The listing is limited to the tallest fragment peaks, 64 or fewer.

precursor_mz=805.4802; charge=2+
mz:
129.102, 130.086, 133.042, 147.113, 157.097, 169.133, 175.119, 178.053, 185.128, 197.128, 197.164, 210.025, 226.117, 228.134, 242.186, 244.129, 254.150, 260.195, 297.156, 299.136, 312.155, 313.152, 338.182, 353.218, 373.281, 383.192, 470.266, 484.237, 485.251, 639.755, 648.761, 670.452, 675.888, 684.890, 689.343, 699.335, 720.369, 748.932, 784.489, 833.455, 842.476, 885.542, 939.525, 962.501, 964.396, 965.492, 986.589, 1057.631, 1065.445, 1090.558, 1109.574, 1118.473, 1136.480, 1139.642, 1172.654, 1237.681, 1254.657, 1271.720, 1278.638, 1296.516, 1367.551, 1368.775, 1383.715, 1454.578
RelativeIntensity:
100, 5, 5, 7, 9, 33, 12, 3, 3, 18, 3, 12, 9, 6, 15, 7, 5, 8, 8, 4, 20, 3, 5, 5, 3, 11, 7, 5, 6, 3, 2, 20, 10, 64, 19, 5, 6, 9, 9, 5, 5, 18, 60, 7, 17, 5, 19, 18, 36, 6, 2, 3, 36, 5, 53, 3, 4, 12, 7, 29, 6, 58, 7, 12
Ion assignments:
129.10 → y1-H2O
130.09 → y1-NH3
147.11 → y1
242.19 → b2
260.20 → y2
299.14 → int. NPS
312.16 → int. PVD
313.15 → int. TNP
373.28 → y3
383.19 → int. PVDA
484.24 → int. PVDAT
670.45 → y6
675.89 → b13++
684.89 → y13++
748.93 → y14++
784.49 → y7
885.54 → y8
986.59 → y9
1057.63 → y10
1172.65 → y11
1237.68 → b12
1271.72 → y12
1368.78 → y13
Putative peptide: LKPVDATTNPSLLLK
Confidence: high
Other contenders: none in contention
Monoisotopic mass: 1608.9451 Da
Mass error: +0.5 ppm
Explained intensity: 52%
Cleavages seen: 12 of 14
Species: Pseudomonas aeruginosa
Precursor neutral mass: 1608.946 Da
Probable co-eluting peptide: GVSAC(cam)ATC(cam)DGFFYR, 2+, precursor 805.84. Ions: b2 157.10, y1 175.12, b3 244.13, y2 338.18, y3 485.25, y5 689.34, y7 964.40, y8 1065.45, y9 1136.48, y10 1296.52, y11 1367.55, y12 1454.58

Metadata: Species: Pseudomonas aeruginosa PAO1. Recorded for this sample: strain: PAO1; material: cell lysate; medium: iron-starvation medium. The sample was digested using trypsin. Acquisition instrument: Q Exactive.